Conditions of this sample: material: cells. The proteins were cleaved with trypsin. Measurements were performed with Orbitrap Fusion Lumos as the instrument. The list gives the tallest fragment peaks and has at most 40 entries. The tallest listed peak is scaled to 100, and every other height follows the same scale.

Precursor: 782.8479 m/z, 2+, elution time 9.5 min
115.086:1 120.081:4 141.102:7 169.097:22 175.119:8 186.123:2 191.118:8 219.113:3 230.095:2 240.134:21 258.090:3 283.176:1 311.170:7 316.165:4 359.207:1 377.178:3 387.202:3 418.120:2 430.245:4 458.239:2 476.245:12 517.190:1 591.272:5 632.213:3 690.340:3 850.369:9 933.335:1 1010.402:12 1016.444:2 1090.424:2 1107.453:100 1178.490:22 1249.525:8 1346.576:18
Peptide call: AFPAAPC[Carbamidomethyl]C[Carbamidomethyl]VDVSDR (0.99)
Modified residues: carbamidomethylation on C7 and carbamidomethylation on C8
Intensity explained: 95%
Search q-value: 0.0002
Observed mass: 1563.681 Da
Residues whose order the peaks leave open: A1-F2, S12-D13
Interpreted peaks: [(175.119, "y1"), (377.178, "y3"), (476.245, "y4"), (591.272, "y5"), (690.340, "y6"), (850.369, "y7"), (1010.402, "y8"), (1107.453, "y9"), (1178.490, "y10"), (1249.525, "y11"), (1346.576, "y12"), (219.113, "b2"), (316.165, "b3"), (387.202, "b4"), (458.239, "b5"), (1090.424, "y9-NH3"), (191.118, "a2"), (359.207, "a4"), (430.245, "a5"), (141.102, "int PA-CO"), (169.097, "int PA"), (230.095, "int PC[Carbamidomethyl]-CO"), (240.134, "int PAA"), (258.090, "int PC[Carbamidomethyl]"), (418.120, "int PC[Carbamidomethyl]C[Carbamidomethyl]"), (517.190, "int PC[Carbamidomethyl]C[Carbamidomethyl]V"), (632.213, "int PC[Carbamidomethyl]C[Carbamidomethyl]VD"), (120.081, "imm. F")]